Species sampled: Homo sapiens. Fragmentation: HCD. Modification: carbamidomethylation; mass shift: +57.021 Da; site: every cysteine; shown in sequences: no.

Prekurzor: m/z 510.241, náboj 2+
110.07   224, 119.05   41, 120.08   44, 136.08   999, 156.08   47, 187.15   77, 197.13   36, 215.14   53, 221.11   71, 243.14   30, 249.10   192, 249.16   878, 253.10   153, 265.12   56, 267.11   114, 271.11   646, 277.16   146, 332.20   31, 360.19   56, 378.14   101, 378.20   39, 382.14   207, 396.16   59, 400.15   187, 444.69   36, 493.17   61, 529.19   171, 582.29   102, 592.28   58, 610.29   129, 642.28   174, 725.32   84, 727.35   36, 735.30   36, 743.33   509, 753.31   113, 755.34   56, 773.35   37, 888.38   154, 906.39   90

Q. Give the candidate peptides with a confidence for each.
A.
1. IYTLEEHD | 0.99

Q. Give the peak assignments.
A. [(136.08, "Imm-Y"), (249.16, "a2"), (271.11, "y2"), (743.33, "y6"), (110.07, "Imm-H"), (382.14, "y3-H2O"), (249.10, "internal EH-H2O"), (400.15, "y3"), (642.28, "y5"), (529.19, "y4"), (888.38, "y7-H2O"), (253.10, "y2-H2O"), (277.16, "b2"), (267.11, "internal EH"), (378.14, "internal EEH-H2O"), (906.39, "y7"), (725.32, "y6-H2O"), (187.15, "internal TL-CO"), (396.16, "internal EEH"), (360.19, "b3-H2O"), (265.12, "internal YT"), (215.14, "internal TL"), (197.13, "internal TL-H2O"), (444.69, "y7-H2O++"), (243.14, "internal LE")]

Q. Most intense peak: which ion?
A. Assignment for m/z 136.08: Imm-Y, i.e. the immonium ion of tyrosine.

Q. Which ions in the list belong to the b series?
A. b2.

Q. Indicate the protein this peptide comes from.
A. Acetyl-coenzyme A thioesterase (ACOT12, Q8WYK0), residues 379 to 386.